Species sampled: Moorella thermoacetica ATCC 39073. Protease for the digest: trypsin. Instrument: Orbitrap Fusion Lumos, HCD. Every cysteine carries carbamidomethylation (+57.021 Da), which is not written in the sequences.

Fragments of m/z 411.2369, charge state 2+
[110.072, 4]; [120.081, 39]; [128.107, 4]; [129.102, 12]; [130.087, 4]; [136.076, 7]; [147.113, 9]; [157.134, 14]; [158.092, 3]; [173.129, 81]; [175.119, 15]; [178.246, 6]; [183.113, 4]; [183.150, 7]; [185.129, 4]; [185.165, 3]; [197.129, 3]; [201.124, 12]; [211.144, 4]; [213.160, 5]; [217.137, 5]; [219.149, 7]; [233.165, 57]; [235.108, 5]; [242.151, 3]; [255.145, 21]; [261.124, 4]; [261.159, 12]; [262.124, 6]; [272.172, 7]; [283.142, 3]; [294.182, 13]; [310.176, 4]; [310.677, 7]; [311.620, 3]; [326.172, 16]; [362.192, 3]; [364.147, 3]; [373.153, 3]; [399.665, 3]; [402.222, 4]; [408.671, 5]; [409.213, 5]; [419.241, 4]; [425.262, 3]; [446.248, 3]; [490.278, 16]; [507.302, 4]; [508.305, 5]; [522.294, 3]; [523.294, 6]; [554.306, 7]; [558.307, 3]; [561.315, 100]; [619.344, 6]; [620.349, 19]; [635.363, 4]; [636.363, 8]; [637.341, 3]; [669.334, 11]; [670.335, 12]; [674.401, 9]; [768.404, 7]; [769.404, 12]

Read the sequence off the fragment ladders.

Given a precursor m/z of 411.2369 and a charge of 2+, the neutral mass equals 820.459 Da.

In the y series, reading runs from the C-terminus and begins at water plus a proton (19.018):
y1 175.119: +156.101 = R
y2 272.172: +97.053 = P
y3 419.241: +147.069 = F
y4 490.278: +71.037 = A
y5 561.315: +71.037 = A
y6 674.401: +113.086 = L/I
The gap from the last y ion to the whole peptide (MH+) is 147.07, which corresponds to F

Match = FIAAFPR, mass (calc.) = 820.460 Da. The mass differences alone cannot distinguish L from I.

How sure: near certain, 99%
Peak assignments: 175.119 is y1, 272.172 is y2, 419.241 is y3, 490.278 is y4, 561.315 is y5, 674.401 is y6, 261.159 is b2, 158.092 is y1-NH3, 255.145 is y2-NH3, 233.165 is a2, 157.134 is internal IA-CO, 185.129 is internal IA, 120.081 is imm(F)